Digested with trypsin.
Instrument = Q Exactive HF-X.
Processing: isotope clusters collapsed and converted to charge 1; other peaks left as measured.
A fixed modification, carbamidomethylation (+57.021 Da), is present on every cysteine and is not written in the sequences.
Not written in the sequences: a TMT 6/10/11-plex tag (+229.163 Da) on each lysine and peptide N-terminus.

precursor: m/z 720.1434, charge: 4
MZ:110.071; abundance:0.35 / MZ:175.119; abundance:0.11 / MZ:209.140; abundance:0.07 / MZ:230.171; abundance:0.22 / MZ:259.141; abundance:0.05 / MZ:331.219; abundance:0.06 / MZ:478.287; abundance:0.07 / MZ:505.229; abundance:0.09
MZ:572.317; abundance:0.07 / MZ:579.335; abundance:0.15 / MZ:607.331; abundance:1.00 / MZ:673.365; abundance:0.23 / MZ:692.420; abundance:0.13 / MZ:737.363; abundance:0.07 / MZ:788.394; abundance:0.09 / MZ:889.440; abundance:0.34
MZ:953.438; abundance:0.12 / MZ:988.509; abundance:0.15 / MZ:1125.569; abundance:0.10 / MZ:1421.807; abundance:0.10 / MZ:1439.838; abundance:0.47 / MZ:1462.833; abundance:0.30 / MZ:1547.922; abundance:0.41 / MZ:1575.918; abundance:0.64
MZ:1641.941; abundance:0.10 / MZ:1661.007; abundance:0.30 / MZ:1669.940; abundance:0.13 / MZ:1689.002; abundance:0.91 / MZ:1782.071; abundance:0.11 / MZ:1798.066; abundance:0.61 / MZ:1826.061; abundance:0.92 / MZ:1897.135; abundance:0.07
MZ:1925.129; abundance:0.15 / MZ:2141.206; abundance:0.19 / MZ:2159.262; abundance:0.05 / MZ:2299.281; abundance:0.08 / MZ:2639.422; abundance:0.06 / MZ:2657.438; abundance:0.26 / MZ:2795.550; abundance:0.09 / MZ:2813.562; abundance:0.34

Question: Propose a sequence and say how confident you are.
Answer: {"CDKEKNLLHVTDTGVGM[+15.9949]TR": 0.99}

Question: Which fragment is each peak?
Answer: y1 (175.119); y7 (737.363); y9 (953.438); b2 (505.229); b6 (1462.833); b7 (1575.918); b8 (1689.002); b9 (1826.061); b10 (1925.129); b12 (2141.206); b14 (2299.281); y2-NH3 (259.141); y6-CH4SO (572.317); y7-CH4SO (673.365); y8-CH4SO (788.394); y9-CH4SO (889.440); y10-CH4SO (988.509); y11-CH4SO (1125.569); a7 (1547.922); a8 (1661.007); a9 (1798.066); a10 (1897.135); imm(H) (110.071); whole tag (230.171)

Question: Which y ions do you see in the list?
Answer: y1, y7 and y9.

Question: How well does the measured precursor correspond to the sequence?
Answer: The deviation from the calculated m/z of 720.1437 is -0.4 ppm.